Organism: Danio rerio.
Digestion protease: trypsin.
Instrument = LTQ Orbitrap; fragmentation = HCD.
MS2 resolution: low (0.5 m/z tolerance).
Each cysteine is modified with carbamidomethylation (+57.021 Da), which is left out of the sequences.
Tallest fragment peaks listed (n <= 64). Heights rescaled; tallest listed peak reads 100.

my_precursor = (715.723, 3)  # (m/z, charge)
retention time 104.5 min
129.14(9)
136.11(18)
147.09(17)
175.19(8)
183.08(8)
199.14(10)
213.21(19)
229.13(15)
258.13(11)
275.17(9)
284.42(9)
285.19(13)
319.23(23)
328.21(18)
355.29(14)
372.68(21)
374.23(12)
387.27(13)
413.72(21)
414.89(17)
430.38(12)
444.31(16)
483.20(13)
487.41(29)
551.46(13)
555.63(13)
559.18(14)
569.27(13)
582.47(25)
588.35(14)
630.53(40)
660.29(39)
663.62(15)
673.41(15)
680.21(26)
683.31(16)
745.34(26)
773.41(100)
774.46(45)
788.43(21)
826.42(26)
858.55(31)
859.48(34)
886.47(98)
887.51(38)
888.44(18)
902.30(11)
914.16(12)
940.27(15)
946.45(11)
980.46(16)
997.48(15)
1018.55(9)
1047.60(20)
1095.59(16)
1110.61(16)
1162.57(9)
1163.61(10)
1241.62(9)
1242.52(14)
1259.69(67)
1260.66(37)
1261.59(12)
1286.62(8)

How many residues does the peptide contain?
The peptide has 19 residues.

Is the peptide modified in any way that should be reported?
Negative.

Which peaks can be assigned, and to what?
773.41 (b6); 886.47 (b7 or b16²⁺); 1259.69 (y12); 774.46 (b6 isotope); 630.53 (y12²⁺); 660.29 (b5); 1260.66 (y12 isotope); 859.48 (y8); 858.55 (a7); 487.41 (y4); 788.43 (y7); 1047.60 (y10); 147.09 (y1); 673.41 (y6); 387.27 (b6²⁺); 430.38 (y8²⁺); 374.23 (y3); 946.45 (y9); 258.13 (y2-NH3); 1241.62 (y12-H2O); 1162.57 (y11); 275.17 (y2); 1286.62 (b11)

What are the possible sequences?
DRFIQLLPDTSADSVLVQK
Estimated probability: 99%
Lower-ranked matches: none found

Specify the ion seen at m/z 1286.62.
m/z 1286.62 represents b11, namely the first 11 residues (DRFIQLLPDTS), charge 1+.

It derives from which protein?
Importin-7 (ipo7, Q6NYN3), residues 183 to 201.

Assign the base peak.
The ion b6 gives the peak at m/z 773.41; it corresponds to the first 6 residues (DRFIQL), charge 1+.